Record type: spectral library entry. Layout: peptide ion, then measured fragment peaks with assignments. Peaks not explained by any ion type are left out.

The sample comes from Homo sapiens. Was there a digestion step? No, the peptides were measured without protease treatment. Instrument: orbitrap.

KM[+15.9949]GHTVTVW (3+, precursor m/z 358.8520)
84.082 34 immonium K-NH3
110.072 10 immonium H
159.092 50 immonium W
205.098 37 y1
286.137 14 b5^2+
335.672 10 b6^2+
386.195 12 b7^2+
470.217 9 b4
553.258 23 b5-H2O
571.263 12 b5
652.327 14 b6-H2O
753.371 100 b7-H2O
Posterior probability: 99%

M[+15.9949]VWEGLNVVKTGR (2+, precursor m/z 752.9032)
159.092 16 immonium W
175.119 12 y1
219.117 61 a2
232.139 3 y2
247.111 26 b2
316.126 6 internal-WE
333.188 8 y3
433.192 32 b3
461.282 15 y4
472.287 5 y9^2+
560.352 10 y5
562.235 5 b4
621.337 8 y11-NH3^2+
629.847 38 y11^2+
659.416 7 y6
773.462 22 y7
943.570 100 y9
1072.609 61 y10
1258.693 93 y11
Posterior probability: 99%

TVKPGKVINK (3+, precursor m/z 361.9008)
84.082 46 immonium K-NH3
86.097 10 immonium L/I
129.103 100 y1-H2O
130.086 8 y1-NH3
147.113 12 y1
173.129 77 a2
201.124 10 b2
228.172 5 internal-VK
261.155 16 y2
283.177 16 internal-KPG
374.240 18 y3
382.247 7 internal-VKPG
411.272 12 internal-KPGK
433.779 8 y8-NH3^2+
473.311 12 y4
495.327 5 internal-PGKVI
609.374 5 internal-PGKVIN
658.421 5 y6
755.477 78 y7
883.573 49 y8
1083.690 27 precursor
Posterior probability: 99%

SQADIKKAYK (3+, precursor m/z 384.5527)
84.045 11 immonium Q-NH3
84.082 46 immonium K-NH3
86.097 44 immonium L/I
129.103 100 y1-H2O
130.087 17 y1-NH3
147.113 23 y1
216.098 33 b2
310.177 13 y2
381.215 17 y3
491.300 12 y4-H2O
509.309 33 y4
523.804 11 y9-H2O^2+
637.408 31 y5
750.483 84 y6
936.552 79 y8
1047.586 57 y9-NH3
Posterior probability: 99%

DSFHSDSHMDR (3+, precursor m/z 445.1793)
110.072 84 immonium H
120.081 53 immonium F
175.071 20 a2
175.119 29 y1
203.066 10 b2
225.099 16 internal-HS
285.134 12 internal-FH
290.145 8 y2
314.137 5 y5-H2O^2+
340.125 7 internal-HSD
406.836 7 y10^3+
415.169 7 y7-H2O^2+
421.186 54 y3
487.195 8 b4
558.249 34 y4
566.233 5 y9^2+
645.276 69 y5
689.252 8 b6
760.307 7 y6
847.336 75 y7
966.386 30 y8-H2O
984.395 100 y8
1131.462 19 y9
1333.522 26 precursor
Posterior probability: 99%

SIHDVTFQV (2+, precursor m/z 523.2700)
74.061 4 immonium T
84.045 30 immonium Q-NH3
86.097 25 immonium L/I
101.071 39 immonium Q
110.072 9 immonium H
118.087 31 y1
120.081 100 immonium F
173.128 4 a2
183.113 13 b2-H2O
201.123 5 b2
228.135 20 y2-H2O
229.118 27 y2-NH3
246.145 6 y2
253.094 9 internal-HD
276.135 9 internal-FQ
338.182 9 b3
352.160 5 internal-HDV
391.694 5 b7-H2O^2+
435.198 12 b4-H2O
453.208 34 b4
552.278 27 b5
635.315 54 b6-H2O
653.327 51 b6
772.395 16 a7
782.379 21 b7-H2O
800.400 9 b7
Posterior probability: 99%